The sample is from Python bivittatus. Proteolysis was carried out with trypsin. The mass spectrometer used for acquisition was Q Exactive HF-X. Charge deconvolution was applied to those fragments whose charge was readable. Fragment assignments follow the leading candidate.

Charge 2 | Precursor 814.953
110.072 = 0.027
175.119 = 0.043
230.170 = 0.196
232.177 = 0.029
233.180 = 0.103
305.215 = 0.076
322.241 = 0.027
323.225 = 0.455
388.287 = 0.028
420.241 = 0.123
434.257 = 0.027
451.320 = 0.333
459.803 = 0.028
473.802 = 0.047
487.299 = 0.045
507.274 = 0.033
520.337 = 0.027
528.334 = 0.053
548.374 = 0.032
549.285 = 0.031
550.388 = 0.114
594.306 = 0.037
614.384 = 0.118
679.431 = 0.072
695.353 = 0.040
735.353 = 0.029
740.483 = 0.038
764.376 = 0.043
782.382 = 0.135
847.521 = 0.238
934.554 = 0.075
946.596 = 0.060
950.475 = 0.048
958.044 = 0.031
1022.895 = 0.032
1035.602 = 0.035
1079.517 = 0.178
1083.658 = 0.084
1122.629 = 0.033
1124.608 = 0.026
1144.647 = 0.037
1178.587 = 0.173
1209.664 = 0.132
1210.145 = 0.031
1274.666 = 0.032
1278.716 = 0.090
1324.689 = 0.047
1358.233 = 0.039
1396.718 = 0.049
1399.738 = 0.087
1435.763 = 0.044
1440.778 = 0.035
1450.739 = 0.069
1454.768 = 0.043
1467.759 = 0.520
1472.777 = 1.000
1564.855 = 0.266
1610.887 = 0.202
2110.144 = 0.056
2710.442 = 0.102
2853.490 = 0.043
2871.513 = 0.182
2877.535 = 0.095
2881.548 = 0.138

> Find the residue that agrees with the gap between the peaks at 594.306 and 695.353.
A gap of 101.047 fits threonine (T), residue mass 101.048.

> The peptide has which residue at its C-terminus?
The residue is lysine (K).

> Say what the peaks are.
y1 +K(tmtpro) 451.320
y2 +V 550.388
y3 +E 679.431
y5 +PA 847.521
y6 +S 934.554
y7 +T 1035.602
y8 +S 1122.629
y9 +S 1209.664
b1 +(tmtpro)-D 420.241
b2 +S 507.274
b3 +S 594.306
b4 +T 695.353
b5 +S 782.382
b7 +PA 950.475
b8 +E 1079.517
b9 +V 1178.587
b5-18 764.376
tag ion 305.215

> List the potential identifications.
{"(tmtpro)-DSSTSPAEVK(tmtpro)": 0.99}

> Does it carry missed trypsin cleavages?
There are none.

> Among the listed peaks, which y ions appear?
y1, y2, y3, y5, y6, y7, y8 and y9.

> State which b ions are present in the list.
b1, b2, b3, b4, b5, b7, b8 and b9.

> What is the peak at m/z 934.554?
m/z: 934.554 | Ion: y6 | Description: the last 6 residues (SPAEVK), charge 1+